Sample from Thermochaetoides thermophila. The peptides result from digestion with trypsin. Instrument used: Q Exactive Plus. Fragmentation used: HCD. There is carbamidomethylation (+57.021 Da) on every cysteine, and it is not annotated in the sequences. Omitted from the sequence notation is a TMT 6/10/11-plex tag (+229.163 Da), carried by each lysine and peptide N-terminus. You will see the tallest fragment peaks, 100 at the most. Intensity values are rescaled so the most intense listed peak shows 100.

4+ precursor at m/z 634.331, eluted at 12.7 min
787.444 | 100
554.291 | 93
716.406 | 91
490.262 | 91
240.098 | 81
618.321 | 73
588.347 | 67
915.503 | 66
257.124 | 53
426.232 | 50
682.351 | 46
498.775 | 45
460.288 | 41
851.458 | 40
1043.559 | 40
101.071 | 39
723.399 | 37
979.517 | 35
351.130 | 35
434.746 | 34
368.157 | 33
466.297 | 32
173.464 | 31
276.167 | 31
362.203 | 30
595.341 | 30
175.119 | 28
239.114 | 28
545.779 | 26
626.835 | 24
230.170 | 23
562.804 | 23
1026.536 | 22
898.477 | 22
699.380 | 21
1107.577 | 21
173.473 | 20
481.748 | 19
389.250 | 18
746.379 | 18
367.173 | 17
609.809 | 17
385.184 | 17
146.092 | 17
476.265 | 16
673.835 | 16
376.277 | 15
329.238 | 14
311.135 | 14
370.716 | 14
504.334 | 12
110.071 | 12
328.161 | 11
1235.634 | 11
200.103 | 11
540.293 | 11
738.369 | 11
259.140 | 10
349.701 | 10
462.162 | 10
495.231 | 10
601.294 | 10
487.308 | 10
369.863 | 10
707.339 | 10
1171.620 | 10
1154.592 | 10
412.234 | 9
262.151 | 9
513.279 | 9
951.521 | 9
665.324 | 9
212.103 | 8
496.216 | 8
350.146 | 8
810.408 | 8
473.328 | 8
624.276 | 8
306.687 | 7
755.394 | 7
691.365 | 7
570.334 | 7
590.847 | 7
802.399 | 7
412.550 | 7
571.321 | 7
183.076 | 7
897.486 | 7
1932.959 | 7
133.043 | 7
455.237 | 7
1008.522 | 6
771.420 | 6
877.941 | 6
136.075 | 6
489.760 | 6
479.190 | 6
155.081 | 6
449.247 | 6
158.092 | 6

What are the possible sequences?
{"VHEQQQQQQQQQAQQAITR": 0.99}

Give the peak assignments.
175.119: y1; 276.167: y2; 389.250: y3; 460.288: y4; 588.347: y5; 716.406: y6; 787.444: y7; 915.503: y8; 1043.559: y9; 1171.620: y10; 329.238: b1; 466.297: b2; 595.341: b3; 723.399: b4; 362.203: b4 2+; 851.458: b5; 426.232: b5 2+; 979.517: b6; 490.262: b6 2+; 1107.577: b7; 554.291: b7 2+; 1235.634: b8; 618.321: b8 2+; 682.351: b9 2+; 746.379: b10 2+; 810.408: b11 2+; 158.092: y1-NH3; 259.140: y2-NH3; 570.334: y5-H2O; 571.321: y5-NH3; 699.380: y6-NH3; 349.701: y6-H2O 2+; 897.486: y8-H2O; 898.477: y8-NH3; 449.247: y8-H2O 2+; 1026.536: y9-NH3; 513.279: y9-H2O 2+; 1154.592: y10-NH3; 481.748: b6-NH3 2+; 545.779: b7-NH3 2+; 609.809: b8-NH3 2+; 673.835: b9-NH3 2+; 951.521: a6; 200.103: int. QA; 257.124: int. QQ; 328.161: int. QQA; 385.184: int. QQQ; 101.071: immonium Q; 110.071: immonium H; 230.170: tag ion

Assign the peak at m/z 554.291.
m/z 554.291: b7 2+, the first 7 residues (VHEQQQQ), charge 2+.

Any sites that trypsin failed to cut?
No, none.

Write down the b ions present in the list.
b1, b2, b3, b4, b5, b6, b7, b8, b9, b10 and b11.